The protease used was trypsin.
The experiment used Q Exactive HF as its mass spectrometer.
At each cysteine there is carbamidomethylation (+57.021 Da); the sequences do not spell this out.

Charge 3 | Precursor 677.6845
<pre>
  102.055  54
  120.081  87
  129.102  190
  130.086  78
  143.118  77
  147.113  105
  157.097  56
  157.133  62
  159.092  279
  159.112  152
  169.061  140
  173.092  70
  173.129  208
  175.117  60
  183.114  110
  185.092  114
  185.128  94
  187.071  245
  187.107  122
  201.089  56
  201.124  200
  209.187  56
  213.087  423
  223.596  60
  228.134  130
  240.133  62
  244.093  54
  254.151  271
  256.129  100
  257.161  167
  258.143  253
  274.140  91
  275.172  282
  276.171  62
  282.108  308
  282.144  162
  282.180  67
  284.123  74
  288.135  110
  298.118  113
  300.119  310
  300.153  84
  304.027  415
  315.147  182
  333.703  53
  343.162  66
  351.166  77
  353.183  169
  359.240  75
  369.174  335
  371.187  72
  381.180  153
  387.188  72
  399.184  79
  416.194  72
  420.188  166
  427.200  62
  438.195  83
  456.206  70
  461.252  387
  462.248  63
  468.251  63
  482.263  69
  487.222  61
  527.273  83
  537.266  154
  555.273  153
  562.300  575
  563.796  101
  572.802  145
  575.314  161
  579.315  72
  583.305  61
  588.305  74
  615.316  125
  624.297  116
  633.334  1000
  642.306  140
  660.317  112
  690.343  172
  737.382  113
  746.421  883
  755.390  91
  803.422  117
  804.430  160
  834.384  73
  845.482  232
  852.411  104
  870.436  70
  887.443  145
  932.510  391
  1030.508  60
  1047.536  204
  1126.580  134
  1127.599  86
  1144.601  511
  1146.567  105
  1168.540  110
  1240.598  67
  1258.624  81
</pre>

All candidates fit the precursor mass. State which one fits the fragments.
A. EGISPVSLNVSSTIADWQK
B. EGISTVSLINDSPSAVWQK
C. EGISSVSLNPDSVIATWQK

Choose C, EGISSVSLNPDSVIATWQK. Matched b and y ions per candidate: 7 for A, 6 for B and 17 for C.

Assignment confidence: 99%
Annotation:
633.33 → y5
746.42 → y6
562.30 → y4
1144.60 → y10
213.09 → internal PD
932.51 → y8
461.25 → y3
369.17 → b4-H2O
300.12 → internal PDS
282.11 → internal PDS-H2O
275.17 → y2
159.09 → imm(W)
258.14 → y2-NH3
187.07 → b2
845.48 → y7
173.13 → internal IS-CO
1047.54 → y9
201.12 → internal IS
129.10 → y1-H2O
315.15 → internal WQ
257.16 → y2-H2O
282.14 → b3-H2O
555.27 → b6-H2O
159.11 → internal SV-CO
887.44 → b9
572.80 → y10++
642.31 → b7-H2O
169.06 → b2-H2O
1126.58 → y10-H2O
228.13 → internal LN
615.32 → y5-H2O
187.11 → internal SV
185.09 → internal PD-CO
660.32 → b7
288.14 → internal TW
1168.54 → b12-H2O
183.11 → internal IS-H2O
147.11 → y1
563.80 → y10-H2O++
256.13 → internal SSV-H2O
185.13 → internal IA
274.14 → internal SSV
755.39 → b8-H2O
300.15 → b3
1258.62 → y11
399.18 → internal PDSV
130.09 → y1-NH3
387.19 → b4
416.19 → internal TWQ
870.44 → b9-NH3
456.21 → b5-H2O
173.09 → internal AT
157.13 → internal IA-CO
583.31 → internal PDSVIA
1030.51 → y9-NH3
102.06 → a1
Another precursor seems to contribute: EALMYEATESVLDSEAIR, charge 3, m/z 676.33; its peaks: y1 175.12, b2 201.09, y3 359.24, y5 575.31, y6 690.34, y7 803.42